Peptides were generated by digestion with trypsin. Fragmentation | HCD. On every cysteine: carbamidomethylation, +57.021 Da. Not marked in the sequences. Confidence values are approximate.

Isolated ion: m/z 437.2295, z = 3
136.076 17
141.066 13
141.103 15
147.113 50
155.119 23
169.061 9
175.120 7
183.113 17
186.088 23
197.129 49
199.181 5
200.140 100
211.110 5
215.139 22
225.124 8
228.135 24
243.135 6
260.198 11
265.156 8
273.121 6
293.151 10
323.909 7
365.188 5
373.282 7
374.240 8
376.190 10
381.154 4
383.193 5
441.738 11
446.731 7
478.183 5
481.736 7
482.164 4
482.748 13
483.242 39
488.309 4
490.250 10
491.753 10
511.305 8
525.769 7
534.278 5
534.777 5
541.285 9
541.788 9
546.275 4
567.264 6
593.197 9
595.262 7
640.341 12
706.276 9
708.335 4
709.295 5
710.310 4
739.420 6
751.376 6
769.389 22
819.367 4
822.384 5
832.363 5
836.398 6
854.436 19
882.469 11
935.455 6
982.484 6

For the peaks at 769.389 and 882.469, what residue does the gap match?
The peaks are 113.080 apart, matching leucine or isoleucine (L/I) with residue mass 113.084.

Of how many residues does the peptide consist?
11 amino acid residues.

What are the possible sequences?
ELANLEEHNLK (99%)

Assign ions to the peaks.
y1 147.113
y6 769.389
a2 215.139
y5 640.341
y7 2+ 441.738
y2 260.198
y7 882.469
y6-H2O 2+ 376.190
y8-NH3 2+ 490.250
y4 511.305
b2-H2O 225.124
y3 374.240
y9-NH3 2+ 525.769
b2 243.135
y6-H2O 751.376
y9 2+ isotope 534.777
y9 2+ 534.278
internal EHN 381.154

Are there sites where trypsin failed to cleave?
No site was missed.

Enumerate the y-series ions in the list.
y1, y2, y3, y4, y5, y6, y7 and y9.

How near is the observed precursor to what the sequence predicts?
We calculate m/z 437.2297, so the error is -0.5 ppm.

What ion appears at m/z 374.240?
Peak at m/z 374.240, assigned y3: the last 3 residues (NLK), charge 1+.